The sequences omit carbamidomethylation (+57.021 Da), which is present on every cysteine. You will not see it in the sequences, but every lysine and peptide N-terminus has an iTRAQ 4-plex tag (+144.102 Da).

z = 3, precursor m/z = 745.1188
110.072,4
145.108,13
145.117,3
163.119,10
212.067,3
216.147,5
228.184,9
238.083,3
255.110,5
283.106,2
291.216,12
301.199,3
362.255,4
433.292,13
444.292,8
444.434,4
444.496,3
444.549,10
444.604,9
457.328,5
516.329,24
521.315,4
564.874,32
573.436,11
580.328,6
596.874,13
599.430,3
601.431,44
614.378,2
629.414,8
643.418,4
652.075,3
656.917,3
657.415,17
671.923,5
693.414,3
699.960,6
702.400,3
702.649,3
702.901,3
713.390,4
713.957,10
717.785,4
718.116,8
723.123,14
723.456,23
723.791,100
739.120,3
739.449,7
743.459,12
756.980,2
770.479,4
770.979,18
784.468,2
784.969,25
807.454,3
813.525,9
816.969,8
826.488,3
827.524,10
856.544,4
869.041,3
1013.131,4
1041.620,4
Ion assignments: {"y1 +K": 291.216, "y2 +A": 362.255, "y3 +A": 433.292, "y4 +M[+15.9949]": 580.328, "y5 +I": 693.414, "y6 +N": 807.454, "y8++ +KL": 596.874, "y12++": 816.969, "b1 +A": 216.147, "b3 +LK": 601.431, "b5 +PE": 827.524, "b7 +VD": 1041.620, "b7++": 521.315, "b8++ +K": 657.415, "b9++ +L": 713.957, "b10++ +N": 770.979, "y4-CH4SO": 516.329, "y5-CH4SO": 629.414, "y6-CH4SO": 743.459, "y7-CH4SO": 856.544, "y8-CH4SO++": 564.874, "y12-CH4SO++": 784.969, "a3": 573.436, "parent-CH4SO+++": 723.791, "parent-H2O+++": 739.120, "parent-NH3+++": 739.449, "int(PEVDK)": 713.390, "int(PEVDKL)": 826.488, "cleaved tag": 145.108}
Best hit: ALKPEVDKLNIM[+15.9949]AAK
Match probability: 99%
Modifications: oxidation on M12
Intensity explained: 69%
Backbone bonds with an ion: 11 of 14
Source protein: Catenin alpha-1 (CTNNA1, P35221)
Position in protein: 179-193
Residues whose order the peaks leave open: L2-K3, P4-E5, V6-D7

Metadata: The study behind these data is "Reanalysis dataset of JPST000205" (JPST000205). Derived from Homo sapiens. Recorded for this sample: strain: HCT116; material: cells; health: colorectal cancer; itraq mix: metastatic clone (116, 117) vs non-metastatic parent clone (114, 115). Digestion enzyme: trypsin. Analysis was carried out on LTQ Orbitrap Velos.